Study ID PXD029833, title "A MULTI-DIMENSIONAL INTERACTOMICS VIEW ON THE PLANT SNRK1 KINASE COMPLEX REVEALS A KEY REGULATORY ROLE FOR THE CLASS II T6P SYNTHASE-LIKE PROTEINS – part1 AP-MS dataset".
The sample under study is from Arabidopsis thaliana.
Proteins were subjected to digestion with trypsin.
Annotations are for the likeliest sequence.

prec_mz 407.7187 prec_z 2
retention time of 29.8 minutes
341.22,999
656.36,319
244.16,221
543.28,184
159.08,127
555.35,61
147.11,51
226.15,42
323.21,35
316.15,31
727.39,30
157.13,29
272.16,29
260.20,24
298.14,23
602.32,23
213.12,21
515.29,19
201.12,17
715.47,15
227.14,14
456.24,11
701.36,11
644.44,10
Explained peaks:
m/z 341.22: y3+
m/z 656.36: y6+
m/z 244.16: y2+
m/z 543.28: y5+
m/z 159.08: b2+
m/z 147.11: y1+
m/z 226.15: y2-H2O+
m/z 323.21: y3-H2O+
m/z 316.15: internal LSD
m/z 727.39: y7+
m/z 272.16: b3+
m/z 298.14: internal LSD-H2O
m/z 201.12: internal LS
m/z 227.14: y2-NH3+
m/z 456.24: y4+
Sequences that fit:
  SALSDPPK (confidence 99%)
Intensity explained: 91% | Backbone bonds with an ion: 7 of 7 | Precursor neutral mass: 813.423 Da